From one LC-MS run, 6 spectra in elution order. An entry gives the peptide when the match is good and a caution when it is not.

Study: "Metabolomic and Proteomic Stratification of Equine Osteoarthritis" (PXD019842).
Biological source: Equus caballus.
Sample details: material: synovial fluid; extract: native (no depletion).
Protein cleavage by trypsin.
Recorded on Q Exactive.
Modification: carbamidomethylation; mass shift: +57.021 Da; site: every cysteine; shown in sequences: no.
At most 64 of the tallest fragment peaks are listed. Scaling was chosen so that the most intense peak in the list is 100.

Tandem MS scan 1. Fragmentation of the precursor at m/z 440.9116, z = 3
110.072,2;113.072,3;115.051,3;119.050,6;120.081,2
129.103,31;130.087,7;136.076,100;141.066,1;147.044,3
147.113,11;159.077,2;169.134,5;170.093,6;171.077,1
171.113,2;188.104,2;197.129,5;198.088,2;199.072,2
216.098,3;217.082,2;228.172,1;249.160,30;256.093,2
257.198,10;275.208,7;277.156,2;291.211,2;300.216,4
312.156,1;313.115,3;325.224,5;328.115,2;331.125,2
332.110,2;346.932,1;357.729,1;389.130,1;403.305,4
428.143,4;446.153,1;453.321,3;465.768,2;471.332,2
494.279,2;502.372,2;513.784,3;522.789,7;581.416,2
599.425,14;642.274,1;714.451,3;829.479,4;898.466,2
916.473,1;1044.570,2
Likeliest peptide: YLGGTDDPVKKK
ID confidence: 0.99
PTMs: none; Calculated mass: 1319.7085 Da; Bonds covered: 10 of 11; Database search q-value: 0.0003
Assigned peaks: {"115.051": "internal GG", "129.103": "y1-H2O", "130.087": "y1-NH3", "136.076": "immonium Y", "141.066": "internal GT-H2O", "147.113": "y1", "159.077": "internal GT", "169.134": "internal PV-CO", "171.113": "internal LG", "197.129": "internal PV", "198.088": "internal GGT-H2O", "199.072": "internal TD-H2O", "216.098": "internal GGT", "217.082": "internal TD", "228.172": "internal VK", "249.160": "a2", "257.198": "y2-H2O", "275.208": "y2", "277.156": "b2", "300.216": "y5(2+)", "312.156": "internal DPV", "325.224": "internal PVK", "328.115": "internal DDP", "331.125": "internal GGTD", "332.110": "internal TDD", "357.729": "y6(2+)", "389.130": "internal GTDD", "403.305": "y3", "453.321": "internal PVKK", "465.768": "y8(2+)", "494.279": "y9(2+)", "502.372": "y4", "513.784": "y10-H2O(2+)", "522.789": "y10(2+)", "599.425": "y5", "714.451": "y6", "829.479": "y7", "1044.570": "y10"}

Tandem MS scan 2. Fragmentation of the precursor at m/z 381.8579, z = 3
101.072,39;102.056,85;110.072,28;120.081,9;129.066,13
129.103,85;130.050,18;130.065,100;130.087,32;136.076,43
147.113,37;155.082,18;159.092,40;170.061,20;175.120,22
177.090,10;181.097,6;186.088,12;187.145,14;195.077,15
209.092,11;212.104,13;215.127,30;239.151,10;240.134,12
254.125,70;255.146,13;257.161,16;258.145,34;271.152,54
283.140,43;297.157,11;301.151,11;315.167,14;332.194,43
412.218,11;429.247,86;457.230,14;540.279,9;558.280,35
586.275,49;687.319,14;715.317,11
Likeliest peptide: NRWEEPGQK
ID confidence: 0.99
PTMs: none; Calculated mass: 1142.5469 Da; Bonds covered: 6 of 8; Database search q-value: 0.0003; Taxon: Equus caballus
Assigned peaks: {"101.072": "immonium Q", "102.056": "immonium E", "129.103": "y1-H2O", "130.087": "y1-NH3", "147.113": "y1", "155.082": "internal PG", "159.092": "immonium W", "186.088": "internal GQ", "215.127": "y4(2+)", "254.125": "b2-NH3", "257.161": "y2-H2O", "258.145": "y2-NH3", "271.152": "b2", "283.140": "internal PGQ", "315.167": "y3-NH3", "332.194": "y3", "412.218": "y4-NH3", "429.247": "y4", "457.230": "b3", "540.279": "y5-H2O", "558.280": "a4", "586.275": "b4", "687.319": "a5", "715.317": "b5"}

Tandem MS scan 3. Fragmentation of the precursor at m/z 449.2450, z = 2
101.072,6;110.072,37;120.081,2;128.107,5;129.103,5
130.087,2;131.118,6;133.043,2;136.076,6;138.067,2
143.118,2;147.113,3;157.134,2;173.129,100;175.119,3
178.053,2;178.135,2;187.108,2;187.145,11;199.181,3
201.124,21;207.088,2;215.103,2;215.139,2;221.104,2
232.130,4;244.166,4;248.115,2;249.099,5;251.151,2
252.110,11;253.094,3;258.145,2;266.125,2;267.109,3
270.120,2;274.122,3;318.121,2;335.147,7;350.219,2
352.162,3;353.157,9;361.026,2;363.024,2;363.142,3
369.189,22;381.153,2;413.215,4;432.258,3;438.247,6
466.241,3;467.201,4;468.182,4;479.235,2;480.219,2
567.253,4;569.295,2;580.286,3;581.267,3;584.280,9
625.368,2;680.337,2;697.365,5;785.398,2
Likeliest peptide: SLISQHNV
ID confidence: 0.60
Assigned peaks: {"101.072": "immonium Q", "110.072": "immonium H", "173.129": "a2", "201.124": "b2", "215.103": "y2-NH3", "232.130": "y2", "252.110": "internal HN", "266.125": "internal QH", "335.147": "internal SQH-H2O", "352.162": "y3-NH3", "353.157": "internal SQH", "369.189": "y3", "466.241": "internal ISQH", "467.201": "internal SQHN", "479.235": "y4-H2O", "480.219": "y4-NH3", "567.253": "y5-NH3", "584.280": "y5", "680.337": "y6-NH3", "697.365": "y6"}

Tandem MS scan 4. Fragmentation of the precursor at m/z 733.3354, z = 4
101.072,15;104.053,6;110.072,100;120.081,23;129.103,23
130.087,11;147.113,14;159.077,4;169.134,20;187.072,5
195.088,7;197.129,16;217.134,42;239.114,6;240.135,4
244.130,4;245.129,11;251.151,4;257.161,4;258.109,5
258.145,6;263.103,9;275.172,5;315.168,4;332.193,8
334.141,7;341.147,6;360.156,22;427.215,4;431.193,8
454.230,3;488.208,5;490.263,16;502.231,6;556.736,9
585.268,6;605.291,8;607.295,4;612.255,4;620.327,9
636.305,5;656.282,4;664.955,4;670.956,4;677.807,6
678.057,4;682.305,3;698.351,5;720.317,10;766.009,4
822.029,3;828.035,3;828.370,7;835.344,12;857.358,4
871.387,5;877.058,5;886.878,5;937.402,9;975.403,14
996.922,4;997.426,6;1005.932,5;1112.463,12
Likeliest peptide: unidentified

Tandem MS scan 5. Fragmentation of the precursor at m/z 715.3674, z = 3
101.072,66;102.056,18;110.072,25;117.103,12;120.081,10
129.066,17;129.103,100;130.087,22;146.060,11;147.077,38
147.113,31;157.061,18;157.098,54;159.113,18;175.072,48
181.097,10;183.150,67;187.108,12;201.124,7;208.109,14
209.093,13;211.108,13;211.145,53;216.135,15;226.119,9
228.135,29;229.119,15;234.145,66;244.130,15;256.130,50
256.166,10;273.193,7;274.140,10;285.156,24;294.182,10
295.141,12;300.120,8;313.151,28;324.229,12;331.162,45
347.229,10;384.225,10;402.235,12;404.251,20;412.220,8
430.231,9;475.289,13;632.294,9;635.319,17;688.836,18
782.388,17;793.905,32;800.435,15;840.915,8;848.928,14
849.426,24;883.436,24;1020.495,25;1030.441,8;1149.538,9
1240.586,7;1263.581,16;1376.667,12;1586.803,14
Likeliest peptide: SSVGVQPILNEHTFCAGLSK
ID confidence: 0.99
PTMs: only the fixed ones; Calculated mass: 2143.0732 Da; Bonds covered: 17 of 19; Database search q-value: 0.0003; Taxon: Equus caballus
Assigned peaks: {"101.072": "immonium Q", "102.056": "immonium E", "110.072": "immonium H", "120.081": "immonium F", "129.066": "internal AG", "129.103": "y1-H2O", "130.087": "y1-NH3", "147.077": "a2", "147.113": "y1", "157.061": "b2-H2O", "157.098": "internal VG", "159.113": "internal SV-CO", "175.072": "b2", "183.150": "internal PI-CO", "187.108": "internal SV", "201.124": "internal LS", "211.145": "internal PI", "216.135": "y2-H2O", "226.119": "internal QP", "228.135": "internal VQ", "234.145": "y2", "244.130": "internal SVG", "256.130": "b3-H2O", "256.166": "internal VGV", "274.140": "b3", "285.156": "internal GVQ", "313.151": "b4-H2O", "324.229": "internal PIL", "331.162": "b4", "347.229": "y3", "384.225": "internal VGVQ", "402.235": "a5", "404.251": "y4", "412.220": "b5-H2O", "430.231": "b5", "475.289": "y5", "632.294": "y11(2+)", "635.319": "y6", "688.836": "y12(2+)", "782.388": "y7", "793.905": "y14(2+)", "848.928": "y15-H2O(2+)", "849.426": "y15-NH3(2+)", "883.436": "y8", "1020.495": "y9", "1149.538": "y10", "1263.581": "y11", "1376.667": "y12", "1586.803": "y14"}

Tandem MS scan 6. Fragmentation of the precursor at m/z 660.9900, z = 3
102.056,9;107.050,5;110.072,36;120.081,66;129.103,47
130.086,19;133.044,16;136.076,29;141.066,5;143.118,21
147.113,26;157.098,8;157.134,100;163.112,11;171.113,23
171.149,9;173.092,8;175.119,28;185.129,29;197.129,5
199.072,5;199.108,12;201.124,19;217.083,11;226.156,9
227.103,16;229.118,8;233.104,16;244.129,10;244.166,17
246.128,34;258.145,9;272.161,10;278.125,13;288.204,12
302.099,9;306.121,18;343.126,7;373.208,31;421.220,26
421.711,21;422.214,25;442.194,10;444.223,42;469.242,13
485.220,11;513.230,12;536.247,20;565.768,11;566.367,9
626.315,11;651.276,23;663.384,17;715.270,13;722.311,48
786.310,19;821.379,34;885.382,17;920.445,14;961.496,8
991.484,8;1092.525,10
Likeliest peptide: no confident match